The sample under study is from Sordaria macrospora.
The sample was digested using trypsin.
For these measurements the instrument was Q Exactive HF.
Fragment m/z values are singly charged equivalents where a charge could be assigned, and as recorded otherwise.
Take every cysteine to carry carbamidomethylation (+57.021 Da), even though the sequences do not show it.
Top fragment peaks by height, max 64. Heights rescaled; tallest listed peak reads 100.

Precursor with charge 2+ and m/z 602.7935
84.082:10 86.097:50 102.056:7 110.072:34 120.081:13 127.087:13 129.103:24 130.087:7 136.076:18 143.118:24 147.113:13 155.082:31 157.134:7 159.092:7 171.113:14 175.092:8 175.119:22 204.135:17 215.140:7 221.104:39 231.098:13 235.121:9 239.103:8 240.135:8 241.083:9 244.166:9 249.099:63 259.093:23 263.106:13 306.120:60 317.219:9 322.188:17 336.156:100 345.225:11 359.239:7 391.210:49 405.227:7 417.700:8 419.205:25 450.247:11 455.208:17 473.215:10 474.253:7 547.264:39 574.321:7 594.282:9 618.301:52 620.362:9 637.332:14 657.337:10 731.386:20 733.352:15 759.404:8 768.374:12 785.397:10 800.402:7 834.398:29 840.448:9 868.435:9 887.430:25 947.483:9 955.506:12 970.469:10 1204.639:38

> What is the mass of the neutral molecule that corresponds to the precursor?
1203.572 Da, which is the difference m/z − 1.00728 multiplied by 2.

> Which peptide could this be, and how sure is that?
AVM(+15.99)SYYDLAR
Certainty: good, 90%

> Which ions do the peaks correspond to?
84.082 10 unknown
86.097 50 imm. L/I
102.056 7 unknown
110.072 34 unknown
120.081 13 unknown
127.087 13 unknown
129.103 24 unknown
130.087 7 unknown
136.076 18 imm. Y
143.118 24 a2
147.113 13 unknown
155.082 31 unknown
157.134 7 unknown
159.092 7 unknown
171.113 14 b2
175.092 8 unknown
175.119 22 y1
204.135 17 unknown
215.140 7 unknown
221.104 39 unknown
231.098 13 unknown
235.121 9 unknown
239.103 8 unknown
240.135 8 unknown
241.083 9 unknown
244.166 9 unknown
249.099 63 unknown
259.093 23 unknown
263.106 13 unknown
306.120 60 unknown
317.219 9 unknown
322.188 17 unknown
336.156 100 unknown
345.225 11 unknown
359.239 7 y3
391.210 49 unknown
405.227 7 unknown
417.700 8 unknown
419.205 25 unknown
450.247 11 unknown
455.208 17 unknown
473.215 10 unknown
474.253 7 unknown
547.264 39 unknown
574.321 7 unknown
594.282 9 unknown
618.301 52 unknown
620.362 9 unknown
637.332 14 y5
657.337 10 unknown
731.386 20 unknown
733.352 15 unknown
759.404 8 unknown
768.374 12 unknown
785.397 10 unknown
800.402 7 y6
834.398 29 unknown
840.448 9 unknown
868.435 9 unknown
887.430 25 y7
947.483 9 unknown
955.506 12 unknown
970.469 10 y8-CH4SO
1204.639 38 unknown

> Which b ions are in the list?
b2.